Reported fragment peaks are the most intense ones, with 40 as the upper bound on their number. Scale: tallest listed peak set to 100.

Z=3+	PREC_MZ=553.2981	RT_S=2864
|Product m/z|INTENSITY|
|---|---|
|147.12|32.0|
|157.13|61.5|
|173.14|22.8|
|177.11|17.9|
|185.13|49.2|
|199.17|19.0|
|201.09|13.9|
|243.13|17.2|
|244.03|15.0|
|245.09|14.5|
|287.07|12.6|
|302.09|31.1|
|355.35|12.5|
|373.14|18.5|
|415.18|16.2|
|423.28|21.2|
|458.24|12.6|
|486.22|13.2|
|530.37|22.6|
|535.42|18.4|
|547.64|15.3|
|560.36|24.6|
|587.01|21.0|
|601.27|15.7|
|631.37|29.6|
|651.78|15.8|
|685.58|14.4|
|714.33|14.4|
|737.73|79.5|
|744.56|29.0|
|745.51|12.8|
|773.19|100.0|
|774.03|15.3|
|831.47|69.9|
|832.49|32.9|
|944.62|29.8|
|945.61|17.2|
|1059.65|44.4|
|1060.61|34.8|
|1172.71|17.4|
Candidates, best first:
- IAGDELDISIAHYIK (0.99)
Modifications: none | Elemental formula: C75H120N18O24 | Monoisotopic mass: 1656.8723 Da | Mass error: +0.1 ppm | Matched intensity: 73% | Bonds covered: 12 of 14 | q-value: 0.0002 | Protein: Cell shape-determining protein MreB (mreB, B8I6P9) | Observed mass: 1656.872 Da | Stretches of unproven order: G3-D4, Y13-I14
Explained peaks: 147.12 (y1) | 423.28 (y3) | 560.36 (y4) | 631.37 (y5) | 744.56 (y6) | 831.47 (y7) | 944.62 (y8) | 1059.65 (y9) | 530.37 (y9^2) | 1172.71 (y10) | 587.01 (y10^2) | 651.78 (y11^2) | 737.73 (y13^2) | 773.19 (y14^2) | 185.13 (b2) | 486.22 (b5) | 714.33 (b7) | 157.13 (a2) | 547.64 (parent-18^3) | 745.51 (y6 isotope) | 832.49 (y7 isotope) | 945.61 (y8 isotope) | 1060.61 (y9 isotope)

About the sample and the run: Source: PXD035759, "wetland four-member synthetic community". Sample conditions: organism: Ruminiclostridium cellulolyticum + Desulfovibrio vulgaris + Methanospirillum hungatei + Methanosaeta concilii; strain: H10 + Hildenborough + JF-1 + GP6; material: cells (quad-culture cell pellet); medium: modified VM medium with 10 g/L cellulose. Proteolytic enzyme: trypsin. Instrument: LTQ Orbitrap Elite (fragmentation by HCD). The fragment scans are low resolution (about ±0.5 m/z).